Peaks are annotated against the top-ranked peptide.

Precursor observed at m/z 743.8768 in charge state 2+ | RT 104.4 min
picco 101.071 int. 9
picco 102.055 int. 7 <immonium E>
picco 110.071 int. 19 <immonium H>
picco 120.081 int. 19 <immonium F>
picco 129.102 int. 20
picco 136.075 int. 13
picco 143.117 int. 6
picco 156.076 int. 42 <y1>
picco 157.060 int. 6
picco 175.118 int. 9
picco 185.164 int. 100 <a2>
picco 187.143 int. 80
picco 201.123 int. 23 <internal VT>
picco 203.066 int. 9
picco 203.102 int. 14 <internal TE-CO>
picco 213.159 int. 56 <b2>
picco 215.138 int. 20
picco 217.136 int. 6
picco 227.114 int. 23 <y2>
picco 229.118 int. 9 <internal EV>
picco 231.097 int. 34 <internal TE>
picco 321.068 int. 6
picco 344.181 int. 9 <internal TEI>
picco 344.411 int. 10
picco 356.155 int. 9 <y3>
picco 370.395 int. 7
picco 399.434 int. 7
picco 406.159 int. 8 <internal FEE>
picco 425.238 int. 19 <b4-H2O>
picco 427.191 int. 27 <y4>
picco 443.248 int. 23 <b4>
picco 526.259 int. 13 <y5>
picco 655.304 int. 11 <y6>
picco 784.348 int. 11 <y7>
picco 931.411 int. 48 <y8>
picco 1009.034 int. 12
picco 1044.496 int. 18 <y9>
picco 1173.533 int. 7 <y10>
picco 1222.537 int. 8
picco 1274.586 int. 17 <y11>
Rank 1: IVTEIFEEVAEAH
Certainty: high
Molecular formula: C67H103N15O23 | Mass error: +2.6 ppm | Explained intensity: 71% | Cleavages seen: 11 of 12 | Protein match: Lysine--tRNA ligase (lysS, Q8XD57) | Order not fixed by the main ion series: I1-V2

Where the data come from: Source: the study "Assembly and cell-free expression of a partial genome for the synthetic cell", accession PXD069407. Conditions of this sample: material: cell-free expression reaction (PURE system); time: 16 h at 37 °C; extract: tryptic digest. The protease used was trypsin. Instrument for these spectra: Q Exactive.